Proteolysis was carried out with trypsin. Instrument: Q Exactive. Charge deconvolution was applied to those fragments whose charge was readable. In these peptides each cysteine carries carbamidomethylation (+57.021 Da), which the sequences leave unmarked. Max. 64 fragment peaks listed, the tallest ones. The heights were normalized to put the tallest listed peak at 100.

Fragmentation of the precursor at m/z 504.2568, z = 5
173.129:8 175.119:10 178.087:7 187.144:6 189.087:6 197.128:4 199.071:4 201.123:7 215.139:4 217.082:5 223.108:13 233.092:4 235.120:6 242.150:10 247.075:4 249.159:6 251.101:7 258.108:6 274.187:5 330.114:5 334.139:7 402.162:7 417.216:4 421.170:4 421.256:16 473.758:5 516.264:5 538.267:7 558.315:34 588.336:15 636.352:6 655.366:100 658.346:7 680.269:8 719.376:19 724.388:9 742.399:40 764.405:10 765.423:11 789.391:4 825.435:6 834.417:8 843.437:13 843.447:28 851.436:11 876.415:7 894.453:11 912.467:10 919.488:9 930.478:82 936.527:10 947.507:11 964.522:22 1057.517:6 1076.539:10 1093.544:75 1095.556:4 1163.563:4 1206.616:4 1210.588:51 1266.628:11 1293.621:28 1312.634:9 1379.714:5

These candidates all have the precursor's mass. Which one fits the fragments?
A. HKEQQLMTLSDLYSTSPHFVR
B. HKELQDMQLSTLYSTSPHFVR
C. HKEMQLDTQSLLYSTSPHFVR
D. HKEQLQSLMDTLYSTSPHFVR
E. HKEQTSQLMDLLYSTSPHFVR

D fits best.

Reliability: secure
Labelled peaks:
mz,ion
173.13,int(SL-CO)
175.12,y1+
187.14,int(TL-CO)
189.09,int(ST)
197.13,int(TL-H2O)
199.07,int(DT-H2O)
201.12,int(SL)
215.14,int(TL)
217.08,int(DT)
223.11,int(YS-CO)
233.09,int(YS-H2O)
235.12,int(PH)
242.15,int(QL)
247.08,int(MD)
251.10,int(YS)
258.11,int(EQ)
274.19,y2+
417.22,b7-H2O++
421.26,y3+
473.76,b8-H2O++
538.27,y9-H2O++
558.32,y4+
636.35,b5+
655.37,y5+
724.39,y6-H2O+
742.40,y6+
764.41,b6+
825.44,y7-H2O+
834.42,b7-NH3+
843.45,y7+
851.44,b7+
912.47,y8-H2O+
930.48,y8+
936.53,a8+
964.52,b8+
1093.54,y9+
1095.56,b9+
1163.56,b20-NH3++
1206.62,y10+
1210.59,b10+
1293.62,b11-H2O+